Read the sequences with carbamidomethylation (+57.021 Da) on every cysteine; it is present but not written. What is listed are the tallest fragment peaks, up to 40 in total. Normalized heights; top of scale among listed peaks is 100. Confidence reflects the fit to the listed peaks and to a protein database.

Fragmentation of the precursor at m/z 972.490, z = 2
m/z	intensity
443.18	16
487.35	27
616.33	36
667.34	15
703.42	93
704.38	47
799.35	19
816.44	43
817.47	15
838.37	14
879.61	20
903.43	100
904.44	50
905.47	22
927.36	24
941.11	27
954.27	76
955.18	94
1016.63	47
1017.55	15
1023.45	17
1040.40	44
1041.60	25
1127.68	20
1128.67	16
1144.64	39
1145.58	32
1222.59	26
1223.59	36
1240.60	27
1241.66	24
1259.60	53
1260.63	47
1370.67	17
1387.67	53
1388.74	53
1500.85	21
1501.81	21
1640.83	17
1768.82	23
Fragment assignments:
  487.35 y(4)
  616.33 y(5)
  703.42 y(6)
  816.44 y(7)
  903.43 y(8)
  1016.63 y(9)
  1144.64 y(10)
  1259.60 y(11)
  1387.67 y(12)
  1500.85 y(13)
  879.61 y(15)++
  443.18 b(4)
  799.35 b(7)
  927.36 b(8)
  1040.40 b(9)
  1240.60 b(11)
  1640.83 b(15)
  1768.82 b(16)
  1370.67 y(12)-NH3
  667.34 b(6)-NH3
  1023.45 b(9)-NH3
  1222.59 b(11)-H2O
  1223.59 b(11)-NH3
  1127.68 y(10)-NH3 or b(10)
  704.38 y(6) iso1
  817.47 y(7) iso1
  904.44 y(8) iso1
  1017.55 y(9) iso1
  1145.58 y(10) iso1
  1260.63 y(11) iso1
  1388.74 y(12) iso1
  1501.81 y(13) iso1
Putative peptide: GQQEIQDQLSLSEALQR with an M+1 precursor
Est. probability: 90%
Modifications: none
Monoisotopic mass: 1941.9756 Da
Share of listed intensity explained: 79%
Protein: Interferon-induced GTP-binding protein Mx1 (MX1, P20591)
Location: 282-298
Protein's organism: Homo sapiens
Neutral mass: 1942.965 Da (M+1 peak)

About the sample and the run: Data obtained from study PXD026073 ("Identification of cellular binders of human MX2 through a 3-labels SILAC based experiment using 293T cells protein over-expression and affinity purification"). The sample was taken from Homo sapiens. Conditions of this sample: strain: 293T; material: cell lysate; extract: streptavidin affinity purification. Enzyme: trypsin. For these measurements the instrument was LTQ Orbitrap Velos. The fragment scans are low resolution (about ±0.5 m/z).